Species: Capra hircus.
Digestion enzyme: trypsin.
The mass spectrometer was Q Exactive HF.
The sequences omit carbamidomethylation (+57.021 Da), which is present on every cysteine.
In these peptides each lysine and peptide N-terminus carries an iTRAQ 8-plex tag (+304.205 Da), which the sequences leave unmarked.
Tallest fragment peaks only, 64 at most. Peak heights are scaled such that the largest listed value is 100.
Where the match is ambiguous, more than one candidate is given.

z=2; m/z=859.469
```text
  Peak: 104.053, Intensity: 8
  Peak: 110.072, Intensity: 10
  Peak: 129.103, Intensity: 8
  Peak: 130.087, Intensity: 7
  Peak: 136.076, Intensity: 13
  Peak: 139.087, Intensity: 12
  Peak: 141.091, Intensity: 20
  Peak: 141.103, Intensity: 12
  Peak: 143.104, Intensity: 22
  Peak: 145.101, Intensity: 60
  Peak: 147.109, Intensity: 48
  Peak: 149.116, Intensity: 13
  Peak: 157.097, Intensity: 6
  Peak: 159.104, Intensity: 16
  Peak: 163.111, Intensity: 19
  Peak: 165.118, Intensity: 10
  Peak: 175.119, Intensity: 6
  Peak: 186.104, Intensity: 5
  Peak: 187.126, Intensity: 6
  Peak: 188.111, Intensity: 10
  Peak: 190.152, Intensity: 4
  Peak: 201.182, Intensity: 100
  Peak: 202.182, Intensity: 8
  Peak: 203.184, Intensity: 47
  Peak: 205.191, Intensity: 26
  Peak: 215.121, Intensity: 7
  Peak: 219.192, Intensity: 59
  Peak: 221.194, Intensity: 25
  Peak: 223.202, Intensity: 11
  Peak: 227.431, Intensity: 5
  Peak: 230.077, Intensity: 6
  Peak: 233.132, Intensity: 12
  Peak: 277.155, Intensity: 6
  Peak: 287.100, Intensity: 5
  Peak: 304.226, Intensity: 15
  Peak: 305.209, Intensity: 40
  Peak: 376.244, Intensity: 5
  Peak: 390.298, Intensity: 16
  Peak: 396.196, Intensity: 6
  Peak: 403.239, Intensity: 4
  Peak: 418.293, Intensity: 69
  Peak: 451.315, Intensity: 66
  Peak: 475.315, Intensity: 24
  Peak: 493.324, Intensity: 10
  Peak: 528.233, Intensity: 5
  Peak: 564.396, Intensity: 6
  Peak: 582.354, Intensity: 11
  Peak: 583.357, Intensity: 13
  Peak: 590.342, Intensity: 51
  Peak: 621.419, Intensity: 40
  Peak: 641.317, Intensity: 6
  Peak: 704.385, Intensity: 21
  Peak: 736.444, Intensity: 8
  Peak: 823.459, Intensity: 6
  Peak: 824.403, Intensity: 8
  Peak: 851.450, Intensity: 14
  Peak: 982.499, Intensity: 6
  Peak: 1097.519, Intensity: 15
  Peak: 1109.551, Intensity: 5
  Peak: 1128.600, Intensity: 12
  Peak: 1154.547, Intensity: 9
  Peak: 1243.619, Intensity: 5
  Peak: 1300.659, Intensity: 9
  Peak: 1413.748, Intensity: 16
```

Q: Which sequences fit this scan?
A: IGN[+0.9840]NFMDGLK [confident]

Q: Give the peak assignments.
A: y1 (451.315) | y2 (564.396) | y3 (621.419) | y4 (736.444) | y7 (1128.600) | y8 (1243.619) | y9 (1300.659) | b1 (418.293) | b2 (475.315) | b3 (590.342) | b4 (704.385) | b5 (851.450) | b6 (982.499) | b7 (1097.519) | b8 (1154.547) | a1 (390.298) | a5 (823.459) | immonium M (104.053) | tag ion (305.209)

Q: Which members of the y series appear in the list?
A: y1, y2, y3, y4, y7, y8 and y9.

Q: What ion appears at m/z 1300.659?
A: That peak, m/z 1300.659, is y9: the last 9 residues (GNNFMDGLK), charge 1+.